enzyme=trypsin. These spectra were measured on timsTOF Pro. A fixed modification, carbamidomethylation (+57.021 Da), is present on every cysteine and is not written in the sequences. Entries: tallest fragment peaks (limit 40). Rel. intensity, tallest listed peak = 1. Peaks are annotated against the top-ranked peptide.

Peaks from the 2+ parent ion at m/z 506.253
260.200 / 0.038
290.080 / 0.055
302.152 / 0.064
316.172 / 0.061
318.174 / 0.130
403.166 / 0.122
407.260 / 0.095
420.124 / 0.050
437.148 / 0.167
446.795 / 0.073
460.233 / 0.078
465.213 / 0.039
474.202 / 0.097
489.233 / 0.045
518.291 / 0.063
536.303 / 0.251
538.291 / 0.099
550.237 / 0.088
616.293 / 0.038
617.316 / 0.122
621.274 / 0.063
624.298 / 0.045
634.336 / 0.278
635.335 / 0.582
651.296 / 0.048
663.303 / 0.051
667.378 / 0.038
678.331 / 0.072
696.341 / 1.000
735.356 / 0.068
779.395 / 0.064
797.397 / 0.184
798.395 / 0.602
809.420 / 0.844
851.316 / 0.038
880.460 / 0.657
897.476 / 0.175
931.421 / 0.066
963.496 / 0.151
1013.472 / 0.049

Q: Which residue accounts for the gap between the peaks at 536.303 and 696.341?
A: The interval measures 160.038 and matches cysteine (C) with carbamidomethylation, residue mass 160.031.

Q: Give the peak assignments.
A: 260.200 is y2, 407.260 is y3, 536.303 is y4, 696.341 is y5, 809.420 is y6, 880.460 is y7, 316.172 is b3, 518.291 is y4-H2O, 678.331 is y5-H2O, 290.080 is internal-CE, 403.166 is internal-ICE, 437.148 is internal-CEF, 474.202 is internal-AICE, 550.237 is internal-ICEF

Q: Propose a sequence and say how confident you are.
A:
* MAICEFLK (confidence 99%)